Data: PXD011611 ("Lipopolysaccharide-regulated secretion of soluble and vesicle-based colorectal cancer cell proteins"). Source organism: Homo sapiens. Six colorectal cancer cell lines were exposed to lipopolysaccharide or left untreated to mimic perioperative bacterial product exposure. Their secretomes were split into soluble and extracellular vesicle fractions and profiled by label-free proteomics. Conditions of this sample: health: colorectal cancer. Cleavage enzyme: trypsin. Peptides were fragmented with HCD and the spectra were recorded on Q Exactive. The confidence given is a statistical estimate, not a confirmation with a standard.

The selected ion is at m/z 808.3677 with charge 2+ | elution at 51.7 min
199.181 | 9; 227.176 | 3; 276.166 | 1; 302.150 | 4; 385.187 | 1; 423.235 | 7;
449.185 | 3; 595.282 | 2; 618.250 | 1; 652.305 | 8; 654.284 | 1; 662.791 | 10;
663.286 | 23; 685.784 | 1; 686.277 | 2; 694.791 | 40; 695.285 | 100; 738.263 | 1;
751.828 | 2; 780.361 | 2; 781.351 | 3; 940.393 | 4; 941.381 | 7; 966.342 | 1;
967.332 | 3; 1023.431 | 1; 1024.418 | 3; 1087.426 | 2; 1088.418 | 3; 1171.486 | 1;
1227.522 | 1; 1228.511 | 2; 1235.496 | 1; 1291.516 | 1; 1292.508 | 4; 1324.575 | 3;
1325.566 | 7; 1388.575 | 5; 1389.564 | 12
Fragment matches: 199.181: a2, 227.176: b2, 276.166: y2, 302.150: int(PGF), 423.235: y3, 449.185: int(PGFM[Oxidation]), 595.282: y5, 618.250: y10 2+, 652.305: y6, 663.286: y12-CH4SO 2+, 686.277: y12-H2O 2+, 695.285: y12 2+, 738.263: int(PGFM[Oxidation]C[Carbamidomethyl]Q[Deamidated]), 751.828: y13 2+, 781.351: y7, 941.381: y8, 1024.418: y9-CH4SO, 1088.418: y9, 1171.486: y10-CH4SO, 1228.511: y11-CH4SO, 1235.496: y10, 1292.508: y11, 1325.566: y12-CH4SO, 1389.564: y12
Proposed peptide: IIPGFM[Oxidation]C[Carbamidomethyl]Q[Deamidated]GGDFTR
Posterior probability: 99%
Formula: C70H106N18O22S2; Monoisotopic mass: 1614.7171 Da; Precursor mass error: +2.3 ppm; Share of listed intensity explained: 73%; Backbone bonds with an ion: 11 of 13; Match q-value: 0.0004; Neutral mass: 1614.721 Da